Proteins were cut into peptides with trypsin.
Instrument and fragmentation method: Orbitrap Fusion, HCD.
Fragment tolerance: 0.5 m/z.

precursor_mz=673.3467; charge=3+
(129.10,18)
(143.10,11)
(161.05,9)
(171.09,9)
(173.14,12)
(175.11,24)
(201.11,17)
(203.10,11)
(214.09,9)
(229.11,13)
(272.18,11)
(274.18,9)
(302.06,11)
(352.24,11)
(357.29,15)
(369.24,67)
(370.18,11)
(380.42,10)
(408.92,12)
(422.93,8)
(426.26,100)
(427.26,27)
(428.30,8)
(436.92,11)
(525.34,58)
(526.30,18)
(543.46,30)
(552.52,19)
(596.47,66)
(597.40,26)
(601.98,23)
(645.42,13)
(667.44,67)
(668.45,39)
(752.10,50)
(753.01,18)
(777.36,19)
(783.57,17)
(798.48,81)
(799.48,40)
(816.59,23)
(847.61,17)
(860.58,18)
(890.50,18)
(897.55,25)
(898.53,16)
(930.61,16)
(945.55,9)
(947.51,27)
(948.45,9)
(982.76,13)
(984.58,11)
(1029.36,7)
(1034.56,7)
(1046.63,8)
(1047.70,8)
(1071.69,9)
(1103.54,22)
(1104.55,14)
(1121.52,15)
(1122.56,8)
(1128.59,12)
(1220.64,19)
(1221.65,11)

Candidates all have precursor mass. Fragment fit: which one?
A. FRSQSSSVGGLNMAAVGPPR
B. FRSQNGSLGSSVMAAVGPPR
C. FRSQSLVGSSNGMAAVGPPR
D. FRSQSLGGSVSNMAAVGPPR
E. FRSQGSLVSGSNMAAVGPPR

B

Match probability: 0.99
Identified fragments:
- 175.11: y1
- 272.18: y2
- 352.24: y3-NH3
- 369.24: y3
- 370.18: y3 13C
- 426.26: y4
- 427.26: y4 13C
- 525.34: y5
- 526.30: y5 13C
- 552.52: b11-H2O^2+
- 596.47: y6
- 597.40: y6 13C
- 601.98: b12-H2O^2+
- 667.44: y7
- 777.36: b7
- 798.48: y8
- 799.48: y8 13C
- 816.59: b17-H2O^2+
- 890.50: b8
- 897.55: y9
- 898.53: y9 13C
- 947.51: b9
- 948.45: b9 13C
- 984.58: y10
- 1034.56: b10
- 1071.69: y11
- 1103.54: b11-H2O
- 1104.55: b11-H2O 13C
- 1121.52: b11
- 1122.56: b11 13C
- 1128.59: y12
- 1220.64: b12
- 1221.65: b12 13C